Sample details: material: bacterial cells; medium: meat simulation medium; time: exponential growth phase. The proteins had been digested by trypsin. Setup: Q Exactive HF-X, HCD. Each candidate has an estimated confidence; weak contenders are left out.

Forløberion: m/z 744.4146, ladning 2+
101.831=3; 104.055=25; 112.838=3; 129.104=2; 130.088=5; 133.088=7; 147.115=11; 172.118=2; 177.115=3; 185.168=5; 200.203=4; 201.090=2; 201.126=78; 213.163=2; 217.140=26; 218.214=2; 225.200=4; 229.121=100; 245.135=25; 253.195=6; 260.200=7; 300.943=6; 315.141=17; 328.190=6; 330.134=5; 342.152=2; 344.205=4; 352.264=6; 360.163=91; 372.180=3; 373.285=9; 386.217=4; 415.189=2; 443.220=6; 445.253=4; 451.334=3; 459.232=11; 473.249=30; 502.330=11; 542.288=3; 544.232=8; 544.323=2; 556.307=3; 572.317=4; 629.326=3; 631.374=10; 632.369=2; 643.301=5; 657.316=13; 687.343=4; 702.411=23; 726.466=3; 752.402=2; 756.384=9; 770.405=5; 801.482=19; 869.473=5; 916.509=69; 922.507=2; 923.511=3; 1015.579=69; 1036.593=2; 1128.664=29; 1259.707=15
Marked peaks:
y1 +K: 147.115
y2 +I: 260.200
y3 +L: 373.285
y4 +E: 502.330
y5 +E: 631.374
y6 +A: 702.411
y7 +V: 801.482
y8 +D: 916.509
y9 +V: 1015.579
y10 +L: 1128.664
y11 +M: 1259.707
b2 +DI: 229.121
b3 +M: 360.163
b4 +L: 473.249
b5 +V: 572.317
b6 +D: 687.343
y1-H2O: 129.104
y1-NH3: 130.088
b3-H2O: 342.152
a2: 201.126
a4: 445.253
a5: 544.323
int LV-CO: 185.168
int AE: 201.090
int LV: 213.163
int IM-CO: 217.140
int IM: 245.135
int LVD: 328.190
int AEE: 330.134
int MLV: 344.205
int EEL: 372.180
int DVAE: 415.189
int AEEL: 443.220
int MLVD: 459.232
M immonium: 104.055
Interpretation: DIMLVDVAEELIK 0.99
Modifications: none | Error: +13.0 ppm | Matched intensity: 84% | Residues whose order the peaks leave open: D1-I2